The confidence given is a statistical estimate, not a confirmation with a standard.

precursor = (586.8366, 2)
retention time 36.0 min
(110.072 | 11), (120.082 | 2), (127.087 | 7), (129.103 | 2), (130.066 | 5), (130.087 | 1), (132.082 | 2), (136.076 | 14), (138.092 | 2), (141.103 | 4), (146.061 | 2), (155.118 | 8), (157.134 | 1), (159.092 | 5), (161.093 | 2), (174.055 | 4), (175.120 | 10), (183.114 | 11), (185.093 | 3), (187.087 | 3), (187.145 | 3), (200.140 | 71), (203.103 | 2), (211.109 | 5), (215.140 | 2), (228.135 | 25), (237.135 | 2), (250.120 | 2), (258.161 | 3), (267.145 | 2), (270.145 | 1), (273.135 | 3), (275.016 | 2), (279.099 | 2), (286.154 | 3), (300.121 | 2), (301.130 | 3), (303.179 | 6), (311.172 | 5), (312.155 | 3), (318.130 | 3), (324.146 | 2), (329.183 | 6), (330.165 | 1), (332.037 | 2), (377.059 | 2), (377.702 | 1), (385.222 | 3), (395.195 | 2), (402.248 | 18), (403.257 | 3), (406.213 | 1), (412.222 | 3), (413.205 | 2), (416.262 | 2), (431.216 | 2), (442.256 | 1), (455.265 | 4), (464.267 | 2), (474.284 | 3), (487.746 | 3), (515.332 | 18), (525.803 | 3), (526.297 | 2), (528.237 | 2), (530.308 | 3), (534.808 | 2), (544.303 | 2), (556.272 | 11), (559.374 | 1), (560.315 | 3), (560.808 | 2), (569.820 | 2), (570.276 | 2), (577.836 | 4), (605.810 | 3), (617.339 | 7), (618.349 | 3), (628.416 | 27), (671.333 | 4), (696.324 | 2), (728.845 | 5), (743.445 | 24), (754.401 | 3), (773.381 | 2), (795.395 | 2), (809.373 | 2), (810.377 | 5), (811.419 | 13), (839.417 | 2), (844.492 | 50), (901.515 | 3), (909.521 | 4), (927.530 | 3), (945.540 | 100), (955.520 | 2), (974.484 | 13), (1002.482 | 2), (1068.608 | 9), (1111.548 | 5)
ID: NLTTDLIVQR [secure, 99%]
Theoretical neutral mass: 1171.6561 Da
Intensity explained: 62%
Bonds covered: 8 of 9
Order not fixed by the main ion series: N1-L2
Identified fragments:
ion	m/z
y1	175.12
int(TT-H2O)	185.09
int(LT-CO)	187.15
a2	200.14
int(TT)	203.10
b2-NH3	211.11
int(LT)	215.14
b2	228.14
y2-NH3	286.15
int(TTD-H2O)	300.12
y2	303.18
b3-H2O	311.17
b3-NH3	312.16
int(TTD)	318.13
b3	329.18
int(TDL)	330.17
y3-NH3	385.22
y3	402.25
b4-H2O	412.22
b4-NH3	413.21
int(LTTD)	431.22
y8-H2O(2+)	464.27
y4	515.33
b5-NH3	528.24
parent-H2O(2+)	577.84
y5	628.42
y6	743.45
b7-NH3	754.40
y7	844.49
y8-H2O	927.53
y8	945.54

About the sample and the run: Source organism: Homo sapiens. Fragmentation was done with HCD.